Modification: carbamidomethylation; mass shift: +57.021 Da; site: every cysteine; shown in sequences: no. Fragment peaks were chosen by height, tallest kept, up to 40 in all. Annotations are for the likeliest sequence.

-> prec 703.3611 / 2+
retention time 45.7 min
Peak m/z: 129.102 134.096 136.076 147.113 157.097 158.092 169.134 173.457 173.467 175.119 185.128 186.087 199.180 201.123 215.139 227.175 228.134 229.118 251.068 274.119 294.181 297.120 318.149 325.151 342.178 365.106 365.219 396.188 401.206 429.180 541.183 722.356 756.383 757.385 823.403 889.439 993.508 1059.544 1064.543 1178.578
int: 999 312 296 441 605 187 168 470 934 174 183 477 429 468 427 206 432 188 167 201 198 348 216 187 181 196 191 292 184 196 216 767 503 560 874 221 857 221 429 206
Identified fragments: 129.10 -> a2+, 147.11 -> y1+, 157.10 -> b2+, 158.09 -> AN-CO internal, 186.09 -> AN internal, 215.14 -> LT internal, 228.13 -> b3+, 294.18 -> y2+, 325.15 -> b4-NH3+, 342.18 -> b4+, 365.22 -> y3+, 396.19 -> b5-NH3+, 429.18 -> PEMA internal, 722.36 -> y6+, 823.40 -> y7+, 993.51 -> y9+, 1064.54 -> y10+, 1178.58 -> y11+
ID: GVANAGLTPEMAFK
ID confidence: almost certain, 99%
Monoisotopic mass: 1404.7071 Da; Explained intensity: 54%; Bonds covered: 9 of 13; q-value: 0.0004; Precursor neutral mass: 1404.708 Da

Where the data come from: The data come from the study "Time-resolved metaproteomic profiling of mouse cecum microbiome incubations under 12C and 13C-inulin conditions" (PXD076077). Proteolytic enzyme: trypsin. Instrument = Orbitrap Fusion; fragmentation = HCD.